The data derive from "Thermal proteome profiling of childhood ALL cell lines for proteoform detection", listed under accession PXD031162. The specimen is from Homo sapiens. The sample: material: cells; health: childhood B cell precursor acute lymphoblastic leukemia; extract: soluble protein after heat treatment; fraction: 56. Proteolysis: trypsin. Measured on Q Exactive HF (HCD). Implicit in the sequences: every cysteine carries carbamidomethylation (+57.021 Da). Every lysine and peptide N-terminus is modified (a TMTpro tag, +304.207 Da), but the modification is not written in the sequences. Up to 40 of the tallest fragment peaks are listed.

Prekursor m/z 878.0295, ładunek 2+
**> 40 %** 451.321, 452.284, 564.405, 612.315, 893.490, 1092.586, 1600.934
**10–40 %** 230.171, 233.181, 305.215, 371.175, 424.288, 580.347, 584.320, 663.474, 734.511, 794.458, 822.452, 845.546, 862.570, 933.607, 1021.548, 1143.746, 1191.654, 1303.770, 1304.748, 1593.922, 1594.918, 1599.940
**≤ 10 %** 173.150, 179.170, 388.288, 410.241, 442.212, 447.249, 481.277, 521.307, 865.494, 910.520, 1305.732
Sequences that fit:
1. FCPLAQAVIK - 99%
Formula: C69[13C]14H137N15[15N]4O19S | Precursor error: +2.0 ppm | Intensity explained: 76% | Bond coverage: 8 of 9 | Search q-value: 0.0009 | Neutral mass: 1754.044 Da | Stretches of unproven order: P3-L4
Labelled peaks: 451.321 -> y(1)+ | 612.315 -> b(2)+ | 452.284 -> b(1)+ | 564.405 -> y(2)+ | 893.490 -> b(5)+ | 1092.586 -> b(7)+ | 822.452 -> b(4)+ | 305.215 -> tag ion | 1021.548 -> b(6)+ | 1191.654 -> b(8)+ | 1143.746 -> y(8)+ | 734.511 -> y(4)+ | 663.474 -> y(3)+ | 584.320 -> a(2)+ | 424.288 -> a(1)+ | 933.607 -> y(6)+ | 862.570 -> y(5)+ | 1304.748 -> b(9)+ | 794.458 -> a(4)+ | 580.347 -> internal-PLAQAV | 1303.770 -> y(9)+ | 845.546 -> y(5)-NH3+ | 371.175 -> internal-CPL | 481.277 -> internal-PLAQA | 410.241 -> internal-PLAQ | 442.212 -> internal-CPLA | 865.494 -> a(5)+